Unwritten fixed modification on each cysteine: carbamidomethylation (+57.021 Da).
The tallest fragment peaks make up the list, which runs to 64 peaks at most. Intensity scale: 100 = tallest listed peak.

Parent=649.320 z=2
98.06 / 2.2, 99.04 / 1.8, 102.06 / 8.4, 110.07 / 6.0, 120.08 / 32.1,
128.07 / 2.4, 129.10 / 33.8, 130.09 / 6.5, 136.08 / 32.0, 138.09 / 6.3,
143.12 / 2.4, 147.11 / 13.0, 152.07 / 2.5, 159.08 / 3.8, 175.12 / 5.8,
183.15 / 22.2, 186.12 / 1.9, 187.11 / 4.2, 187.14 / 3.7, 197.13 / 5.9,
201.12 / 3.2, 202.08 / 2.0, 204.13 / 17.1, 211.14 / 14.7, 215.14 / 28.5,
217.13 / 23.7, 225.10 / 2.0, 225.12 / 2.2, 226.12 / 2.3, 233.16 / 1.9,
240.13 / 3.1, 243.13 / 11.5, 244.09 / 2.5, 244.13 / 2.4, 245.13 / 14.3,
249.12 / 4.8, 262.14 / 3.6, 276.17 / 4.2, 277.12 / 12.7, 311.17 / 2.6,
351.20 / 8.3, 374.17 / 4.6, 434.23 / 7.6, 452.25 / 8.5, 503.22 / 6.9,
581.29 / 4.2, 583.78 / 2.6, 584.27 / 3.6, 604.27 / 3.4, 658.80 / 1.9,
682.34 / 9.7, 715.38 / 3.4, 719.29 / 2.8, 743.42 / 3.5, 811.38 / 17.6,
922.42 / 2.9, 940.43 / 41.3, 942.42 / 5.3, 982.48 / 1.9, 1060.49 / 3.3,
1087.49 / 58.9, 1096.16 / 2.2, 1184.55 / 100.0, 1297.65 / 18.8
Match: unassigned
Precursor neutral mass: 1296.625 Da

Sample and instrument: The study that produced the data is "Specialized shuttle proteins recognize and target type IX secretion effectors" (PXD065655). organism=Flavobacterium johnsoniae. The sample: strain: CJ1827 (streptomycin-resistant derivative of ATCC 17061); material: cell lysate; medium: Casitone Yeast Extract (CYE); extract: anti-GFP co-immunoprecipitation after DSSO cross-linking. Cleaved with trypsin. For these measurements the instrument was Q Exactive Plus. Fragment m/z values are singly charged equivalents where a charge could be assigned, and as recorded otherwise.